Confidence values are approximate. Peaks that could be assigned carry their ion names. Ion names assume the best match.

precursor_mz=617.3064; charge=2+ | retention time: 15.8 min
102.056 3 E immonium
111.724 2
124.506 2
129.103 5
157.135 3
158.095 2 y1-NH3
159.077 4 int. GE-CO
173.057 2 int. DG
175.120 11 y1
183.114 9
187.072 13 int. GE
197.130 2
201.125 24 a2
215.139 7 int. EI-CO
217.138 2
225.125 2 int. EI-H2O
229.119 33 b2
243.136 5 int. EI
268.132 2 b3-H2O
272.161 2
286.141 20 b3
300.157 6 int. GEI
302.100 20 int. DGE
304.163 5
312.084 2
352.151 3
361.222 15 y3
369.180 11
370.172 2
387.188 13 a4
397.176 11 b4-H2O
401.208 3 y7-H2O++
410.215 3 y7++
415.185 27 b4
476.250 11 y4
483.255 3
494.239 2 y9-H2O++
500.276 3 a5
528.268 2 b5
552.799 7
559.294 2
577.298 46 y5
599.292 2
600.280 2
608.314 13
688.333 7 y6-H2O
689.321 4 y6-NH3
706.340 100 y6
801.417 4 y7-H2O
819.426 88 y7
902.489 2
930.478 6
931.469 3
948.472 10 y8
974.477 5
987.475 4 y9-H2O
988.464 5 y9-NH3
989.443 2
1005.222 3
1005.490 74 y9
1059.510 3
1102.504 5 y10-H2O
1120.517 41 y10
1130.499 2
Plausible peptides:
1. LDGEIETDSVR, probability 99%
PTMs: none | Monoisotopic mass: 1232.5885 Da | Precursor mass error: +7.9 ppm | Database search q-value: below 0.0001 | From protein: Uncharacterized protein (C3Y92_08095, A0A4V0YQR2) | Location: 64-74 | Observed mass: 1232.598 Da

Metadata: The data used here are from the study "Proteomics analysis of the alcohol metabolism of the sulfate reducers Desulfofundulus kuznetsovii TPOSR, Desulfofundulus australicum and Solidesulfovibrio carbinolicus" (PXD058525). Sample details: material: cells; genotype: wild type; treatment: electron donor: ethanol; dose: 20 mM; medium: sulfate basal medium with cobalt and vitamin B12; time: mid-exponential phase. enzyme=trypsin. MS instrument: Orbitrap Exploris 480 | fragmentation: HCD.